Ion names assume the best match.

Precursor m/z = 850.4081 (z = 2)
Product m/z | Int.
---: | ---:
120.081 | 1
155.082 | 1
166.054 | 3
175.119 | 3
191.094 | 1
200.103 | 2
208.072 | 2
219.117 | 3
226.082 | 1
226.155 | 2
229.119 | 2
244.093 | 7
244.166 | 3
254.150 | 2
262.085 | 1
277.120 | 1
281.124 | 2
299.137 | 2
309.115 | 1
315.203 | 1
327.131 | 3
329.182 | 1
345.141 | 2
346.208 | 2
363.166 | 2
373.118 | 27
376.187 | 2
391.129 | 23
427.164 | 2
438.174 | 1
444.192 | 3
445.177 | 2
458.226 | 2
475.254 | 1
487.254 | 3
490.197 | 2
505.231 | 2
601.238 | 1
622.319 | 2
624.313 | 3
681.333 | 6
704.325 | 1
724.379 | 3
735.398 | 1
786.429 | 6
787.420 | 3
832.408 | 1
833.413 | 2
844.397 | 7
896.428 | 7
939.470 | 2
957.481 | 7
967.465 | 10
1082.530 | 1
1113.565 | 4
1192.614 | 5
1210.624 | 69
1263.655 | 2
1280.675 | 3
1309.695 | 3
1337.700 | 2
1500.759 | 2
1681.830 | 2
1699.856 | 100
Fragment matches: 155.082: internal PG, 226.082: b2-H2O, 226.155: y2-H2O, 244.093: b2, 244.166: y2, 254.150: internal VPG, 262.085: internal NM[Oxidation], 315.203: y3, 327.131: b3-CH4SO, 373.118: b3-H2O, 391.129: b3, 487.254: y5, 490.197: b4, 624.313: y6, 681.333: y7, 844.397: y8, 939.470: y9-H2O, 957.481: y9, 1113.565: y11, 1192.614: y12-H2O, 1210.624: y12, 1309.695: y13
Possible sequences:
1) ENM[Oxidation]VPGVIYGHGDAPK | 99%
Mods: oxidation on M3 | Molecular formula: C74H114N20O24S | Precursor error: -1.1 ppm | Intensity explained: 49% | Backbone bonds with an ion: 11 of 15 | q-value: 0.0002 | From protein: Large ribosomal subunit protein bL25 (rplY, A0ABY3Z4S0) | Position in protein: 25-40 | Organism: Streptomyces rimosus | Precursor neutral mass: 1698.802 Da | Stretches of unproven order: E1-N2, G6-V7, G12-D13, P15-K16

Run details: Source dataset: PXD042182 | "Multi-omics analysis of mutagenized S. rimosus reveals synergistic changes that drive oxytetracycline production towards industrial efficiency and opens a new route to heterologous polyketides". The specimen is from Streptomyces rimosus subsp. rimosus. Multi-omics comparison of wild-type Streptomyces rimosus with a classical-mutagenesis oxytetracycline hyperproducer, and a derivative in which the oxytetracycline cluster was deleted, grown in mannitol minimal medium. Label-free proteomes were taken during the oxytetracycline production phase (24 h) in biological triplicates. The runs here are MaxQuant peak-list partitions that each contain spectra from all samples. Sample conditions: material: cells. Protease: trypsin. The peptides were measured on Q Exactive HF. The peak lists were processed by MaxQuant, which moves fragments of known charge to their 1+ m/z.